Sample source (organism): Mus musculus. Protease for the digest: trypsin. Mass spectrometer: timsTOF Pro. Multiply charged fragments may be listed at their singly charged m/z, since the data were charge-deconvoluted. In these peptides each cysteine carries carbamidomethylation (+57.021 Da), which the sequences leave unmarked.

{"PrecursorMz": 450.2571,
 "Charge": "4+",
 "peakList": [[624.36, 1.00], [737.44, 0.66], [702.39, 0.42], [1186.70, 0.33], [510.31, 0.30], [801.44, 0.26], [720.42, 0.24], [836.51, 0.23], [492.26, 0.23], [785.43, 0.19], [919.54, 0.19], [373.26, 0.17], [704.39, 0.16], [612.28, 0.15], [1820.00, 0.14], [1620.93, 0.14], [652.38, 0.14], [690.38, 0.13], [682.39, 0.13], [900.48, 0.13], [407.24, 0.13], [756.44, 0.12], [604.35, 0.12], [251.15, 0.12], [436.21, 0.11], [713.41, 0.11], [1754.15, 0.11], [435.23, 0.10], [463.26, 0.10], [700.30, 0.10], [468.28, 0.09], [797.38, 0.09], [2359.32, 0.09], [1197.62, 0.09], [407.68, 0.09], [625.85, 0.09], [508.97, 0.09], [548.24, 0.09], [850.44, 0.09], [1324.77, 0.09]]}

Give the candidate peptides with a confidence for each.
IPSLHGPLM(+15.99)VLNHVVR (confidence 99%)

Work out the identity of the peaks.
int LH (251.15), y3 (373.26), y12^3 (463.26), int PSLHG (492.26), y4 (510.31), y5 (624.36), y11^2 (625.85), b7 (702.39), y6-17 (720.42), y6 (737.44), y14-18^2 (785.43), y7 (836.51), y8-64 (919.54), y11-64 (1186.70), y15-64 (1620.93)

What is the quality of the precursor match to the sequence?
Theoretical m/z = 450.2594, thus error = -5.0 ppm.

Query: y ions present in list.
y3, y4, y5, y6, y7, y11 and y12.

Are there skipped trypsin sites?
None present.